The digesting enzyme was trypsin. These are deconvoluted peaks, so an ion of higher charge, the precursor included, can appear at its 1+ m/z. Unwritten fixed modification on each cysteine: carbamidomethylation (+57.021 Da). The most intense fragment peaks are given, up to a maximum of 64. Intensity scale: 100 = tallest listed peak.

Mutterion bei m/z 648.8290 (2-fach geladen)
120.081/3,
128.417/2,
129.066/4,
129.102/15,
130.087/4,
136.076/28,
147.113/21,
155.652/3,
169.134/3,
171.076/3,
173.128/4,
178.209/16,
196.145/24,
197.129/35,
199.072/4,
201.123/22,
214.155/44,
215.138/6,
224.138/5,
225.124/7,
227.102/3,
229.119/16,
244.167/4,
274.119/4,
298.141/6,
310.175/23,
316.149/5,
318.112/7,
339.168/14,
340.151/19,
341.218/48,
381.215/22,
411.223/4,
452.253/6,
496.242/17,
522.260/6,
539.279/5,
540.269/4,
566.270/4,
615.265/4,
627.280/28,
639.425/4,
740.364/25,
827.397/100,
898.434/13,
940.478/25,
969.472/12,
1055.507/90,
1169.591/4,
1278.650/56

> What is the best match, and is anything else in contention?
QIDLSLMDAYK 0.99

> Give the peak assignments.
129.102 is y(1)-H2O+; 130.087 is y(1)-NH3+; 136.076 is immonium Y; 147.113 is y(1)+; 173.128 is int. LS-CO; 201.123 is int. LS; 214.155 is a(2)+; 224.138 is b(2)-H2O+; 225.124 is b(2)-NH3+; 229.119 is int. ID; 298.141 is int. DLS-H2O; 310.175 is y(2)+; 316.149 is int. DLS; 318.112 is int. MDA; 339.168 is b(3)-H2O+; 340.151 is b(3)-NH3+; 381.215 is y(3)+; 452.253 is b(4)-H2O+; 496.242 is y(4)+; 539.279 is b(5)-H2O+; 540.269 is b(5)-NH3+; 627.280 is y(5)+; 740.364 is y(6)+; 827.397 is y(7)+; 898.434 is b(8)-H2O+; 940.478 is y(8)+; 969.472 is b(9)-H2O+; 1055.507 is y(9)+

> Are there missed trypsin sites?
No.